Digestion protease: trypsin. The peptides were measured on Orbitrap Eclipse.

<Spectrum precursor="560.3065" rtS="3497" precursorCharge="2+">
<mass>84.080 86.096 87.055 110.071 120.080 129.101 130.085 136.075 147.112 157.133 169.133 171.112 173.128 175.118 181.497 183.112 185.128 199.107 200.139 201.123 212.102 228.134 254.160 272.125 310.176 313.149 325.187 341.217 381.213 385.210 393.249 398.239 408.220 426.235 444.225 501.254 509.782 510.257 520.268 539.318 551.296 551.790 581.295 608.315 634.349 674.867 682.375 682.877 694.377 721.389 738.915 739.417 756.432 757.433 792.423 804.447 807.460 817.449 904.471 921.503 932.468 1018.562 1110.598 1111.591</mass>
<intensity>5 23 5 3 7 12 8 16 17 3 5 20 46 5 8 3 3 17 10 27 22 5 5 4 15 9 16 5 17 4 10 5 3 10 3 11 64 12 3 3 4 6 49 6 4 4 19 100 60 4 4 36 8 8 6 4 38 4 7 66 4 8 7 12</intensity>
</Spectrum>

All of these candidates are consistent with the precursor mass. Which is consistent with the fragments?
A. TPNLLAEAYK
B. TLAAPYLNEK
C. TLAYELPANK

Which one? A, TPNLLAEAYK.

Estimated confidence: almost certain, 99%
Matched peaks:
ion	m/z
Imm-K-17	84.080
Imm-L/I	86.096
Imm-N	87.055
y1-18	129.101
y1-17	130.085
Imm-Y	136.075
y1	147.112
internal LA-28	157.133
a2	171.112
internal LA	185.128
b2	199.107
internal NL-28	200.139
internal PN	212.102
internal NL	228.134
internal AEA	272.125
y2	310.176
b3	313.149
internal PNL	325.187
internal NLL	341.217
y3	381.213
internal LAEA	385.210
a4	398.239
b4-18	408.220
b4	426.235
y9(2+)	509.782
y4	510.257
b5	539.318
precursor-18(2+)	551.296
precursor-17(2+)	551.790
y5	581.295
y6	694.377
b7-18	721.389
b8-18	792.423
y7	807.460
y8-17	904.471
y8	921.503
y9	1018.562